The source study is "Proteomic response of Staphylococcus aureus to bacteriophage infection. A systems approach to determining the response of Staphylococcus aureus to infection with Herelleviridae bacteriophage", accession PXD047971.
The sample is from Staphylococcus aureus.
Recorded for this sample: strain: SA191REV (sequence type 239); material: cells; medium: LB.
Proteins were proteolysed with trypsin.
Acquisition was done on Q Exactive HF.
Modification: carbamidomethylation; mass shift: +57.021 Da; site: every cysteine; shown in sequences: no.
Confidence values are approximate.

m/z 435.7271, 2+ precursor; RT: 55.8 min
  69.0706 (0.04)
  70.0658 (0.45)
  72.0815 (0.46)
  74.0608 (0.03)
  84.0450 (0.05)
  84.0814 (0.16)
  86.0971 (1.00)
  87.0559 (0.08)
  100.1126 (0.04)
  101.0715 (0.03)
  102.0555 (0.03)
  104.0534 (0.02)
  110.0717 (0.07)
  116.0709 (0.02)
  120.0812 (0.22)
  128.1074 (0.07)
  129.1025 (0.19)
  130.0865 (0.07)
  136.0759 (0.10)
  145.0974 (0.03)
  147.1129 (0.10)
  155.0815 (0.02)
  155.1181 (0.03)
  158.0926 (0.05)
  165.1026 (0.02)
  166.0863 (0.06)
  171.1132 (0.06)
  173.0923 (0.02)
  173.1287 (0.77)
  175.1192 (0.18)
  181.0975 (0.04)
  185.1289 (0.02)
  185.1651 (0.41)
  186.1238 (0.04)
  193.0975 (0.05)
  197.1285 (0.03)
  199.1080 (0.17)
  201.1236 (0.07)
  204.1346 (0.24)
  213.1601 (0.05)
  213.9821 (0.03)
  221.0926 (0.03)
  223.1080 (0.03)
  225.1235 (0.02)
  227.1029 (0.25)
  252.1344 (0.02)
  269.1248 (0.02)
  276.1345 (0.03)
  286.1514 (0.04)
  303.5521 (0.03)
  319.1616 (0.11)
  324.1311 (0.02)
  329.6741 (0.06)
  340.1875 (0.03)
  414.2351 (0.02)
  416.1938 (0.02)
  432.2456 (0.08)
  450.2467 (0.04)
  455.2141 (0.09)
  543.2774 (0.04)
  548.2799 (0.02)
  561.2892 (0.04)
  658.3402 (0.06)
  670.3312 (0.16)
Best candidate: no peptide assigned